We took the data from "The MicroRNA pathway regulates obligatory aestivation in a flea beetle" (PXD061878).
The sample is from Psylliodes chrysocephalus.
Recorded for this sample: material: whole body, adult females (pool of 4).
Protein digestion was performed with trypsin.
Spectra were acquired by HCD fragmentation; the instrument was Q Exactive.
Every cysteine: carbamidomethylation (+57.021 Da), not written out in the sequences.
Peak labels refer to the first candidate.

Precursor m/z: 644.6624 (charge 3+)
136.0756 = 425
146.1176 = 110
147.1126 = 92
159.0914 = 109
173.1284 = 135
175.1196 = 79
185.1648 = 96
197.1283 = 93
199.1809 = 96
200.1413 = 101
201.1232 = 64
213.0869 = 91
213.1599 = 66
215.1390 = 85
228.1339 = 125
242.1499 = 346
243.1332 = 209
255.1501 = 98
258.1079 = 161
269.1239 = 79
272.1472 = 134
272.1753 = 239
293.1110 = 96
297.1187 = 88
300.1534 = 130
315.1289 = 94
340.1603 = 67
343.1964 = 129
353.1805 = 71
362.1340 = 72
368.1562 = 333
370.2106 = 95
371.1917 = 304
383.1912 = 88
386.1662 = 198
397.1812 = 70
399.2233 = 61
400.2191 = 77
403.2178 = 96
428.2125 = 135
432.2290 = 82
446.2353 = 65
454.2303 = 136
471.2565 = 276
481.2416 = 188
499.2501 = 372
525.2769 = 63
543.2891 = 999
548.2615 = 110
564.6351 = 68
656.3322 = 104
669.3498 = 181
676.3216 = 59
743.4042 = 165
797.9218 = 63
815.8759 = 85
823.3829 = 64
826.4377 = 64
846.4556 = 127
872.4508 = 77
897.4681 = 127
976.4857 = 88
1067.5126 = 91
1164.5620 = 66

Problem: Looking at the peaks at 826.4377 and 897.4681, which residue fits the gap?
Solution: A residue mass of 71.0371, that of alanine (A), matches the observed gap of 71.0304.

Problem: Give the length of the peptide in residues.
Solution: It contains 18 residues.

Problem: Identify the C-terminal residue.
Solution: Lysine, symbol K.

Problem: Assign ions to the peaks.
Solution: {"147.1126": "y1", "446.2353": "y4", "543.2891": "y5", "272.1472": "y5++", "743.4042": "y7", "872.4508": "y8", "228.1339": "b2", "826.4377": "b8", "897.4681": "b9", "428.2125": "y8-NH3++", "200.1413": "a2", "242.1499": "int. IGA", "269.1239": "int. PGN", "297.1187": "int. QEG-H2O", "300.1534": "int. EGI", "315.1289": "int. QEG", "371.1917": "int. EIGA", "397.1812": "int. PGNQ", "136.0756": "Imm-Y"}

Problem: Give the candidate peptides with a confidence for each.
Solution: VQEGIEIGAYESIPGNQK (very strong)
Apparently also in the isolation window: GRPFPGGPPPFFQGGMQR, 3+, precursor 643.99. Ions: y1 175.1196, y5 548.2615, b7 669.3498, y6 676.3216, y7 823.3829, y9 1067.5126, y10 1164.5620